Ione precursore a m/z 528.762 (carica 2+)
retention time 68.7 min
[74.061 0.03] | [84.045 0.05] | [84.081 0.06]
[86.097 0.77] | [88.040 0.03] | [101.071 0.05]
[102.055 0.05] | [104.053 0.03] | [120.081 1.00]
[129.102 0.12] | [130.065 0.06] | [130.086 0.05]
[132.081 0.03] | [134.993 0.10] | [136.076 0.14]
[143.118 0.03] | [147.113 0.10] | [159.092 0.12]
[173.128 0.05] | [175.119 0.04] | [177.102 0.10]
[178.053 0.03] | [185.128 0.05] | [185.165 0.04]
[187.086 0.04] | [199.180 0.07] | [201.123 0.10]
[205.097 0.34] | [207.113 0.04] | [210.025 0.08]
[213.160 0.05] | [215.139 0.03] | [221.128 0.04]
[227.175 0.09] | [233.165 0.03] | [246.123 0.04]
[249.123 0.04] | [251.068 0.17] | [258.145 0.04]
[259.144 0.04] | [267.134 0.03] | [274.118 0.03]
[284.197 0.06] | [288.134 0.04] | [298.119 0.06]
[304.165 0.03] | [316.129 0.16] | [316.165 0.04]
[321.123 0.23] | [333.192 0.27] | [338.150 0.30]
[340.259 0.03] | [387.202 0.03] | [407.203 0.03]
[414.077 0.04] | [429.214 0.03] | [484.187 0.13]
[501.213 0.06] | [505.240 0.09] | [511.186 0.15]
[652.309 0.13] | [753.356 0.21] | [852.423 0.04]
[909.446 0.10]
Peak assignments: {"y1": 147.11, "y2": 333.19, "y4": 505.24, "y5": 652.31, "y6": 753.36, "y7": 852.42, "y8": 909.45, "b2": 205.10, "b3": 304.17, "y1-18": 129.10, "y1-17": 130.09, "y2-17": 316.17, "b2-18": 187.09, "b4-18": 387.20, "a2": 177.10, "internal VT-28": 173.13, "internal VT": 201.12, "internal TF-28": 221.13, "internal TF": 249.12, "internal GVT": 258.15, "imm T": 74.06, "imm K-17": 84.08, "imm D": 88.04, "imm F": 120.08, "imm W": 159.09}
Peptide: FGVTFGDWK
Confidence: confident
Mods: none
Molecular formula: C52H69N11O13
Bonds covered: 7 of 8
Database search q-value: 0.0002
Neutral mass: 1055.509 Da
Order not shown by the fragments: G6-D7

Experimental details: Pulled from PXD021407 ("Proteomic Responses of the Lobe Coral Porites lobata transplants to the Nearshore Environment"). Sample species: Porites lobata. Digested with trypsin. Instrument: Q Exactive (fragmentation by HCD).